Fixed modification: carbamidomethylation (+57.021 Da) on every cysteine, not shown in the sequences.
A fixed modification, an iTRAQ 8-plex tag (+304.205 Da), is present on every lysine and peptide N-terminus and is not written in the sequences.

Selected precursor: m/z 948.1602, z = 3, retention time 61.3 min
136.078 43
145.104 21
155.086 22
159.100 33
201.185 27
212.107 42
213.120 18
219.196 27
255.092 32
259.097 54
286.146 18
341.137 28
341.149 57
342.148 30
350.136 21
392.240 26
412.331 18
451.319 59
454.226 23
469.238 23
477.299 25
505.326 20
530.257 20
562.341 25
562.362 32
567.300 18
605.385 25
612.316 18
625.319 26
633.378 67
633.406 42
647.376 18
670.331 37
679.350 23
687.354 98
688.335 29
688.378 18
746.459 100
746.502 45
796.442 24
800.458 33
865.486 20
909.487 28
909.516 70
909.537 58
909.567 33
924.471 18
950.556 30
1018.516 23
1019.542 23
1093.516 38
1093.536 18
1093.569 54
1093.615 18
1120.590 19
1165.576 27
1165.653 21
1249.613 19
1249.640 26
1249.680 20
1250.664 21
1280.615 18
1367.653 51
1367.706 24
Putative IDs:
1) SLGALYPNEIISDFAFLPFGGGPR	probable
Molecular formula: C127[13C]7H200N31[15N]O36
Mass error: -14.8 ppm
Matched intensity: 31%
Bonds covered: 11 of 23
Protein: Cytochrome P450 (Ahy_A05g024731, A0A445D6T9)
Position in protein: 486-509
Organism: Arachis hypogaea
Peak annotations: 687.354 is y7, 1018.516 is y10, 1280.615 is y12, 1367.653 is y13, 392.240 is b1, 505.326 is b2, 562.341 is b3, 633.378 is b4, 746.459 is b5, 909.537 is b6, 1249.680 is b9, 670.331 is y7-NH3, 605.385 is a4, 454.226 is PNEI internal, 136.078 is Y immonium

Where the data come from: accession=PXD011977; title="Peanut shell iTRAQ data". Sampled organism(s): Arachis hypogaea. Conditions of this sample: run type: fraction series; material: shell; extract: high-pH reversed-phase peptide fraction; itraq channels: mixed treatment conditions. Protease used: trypsin. Instrument of acquisition: TripleTOF 5600.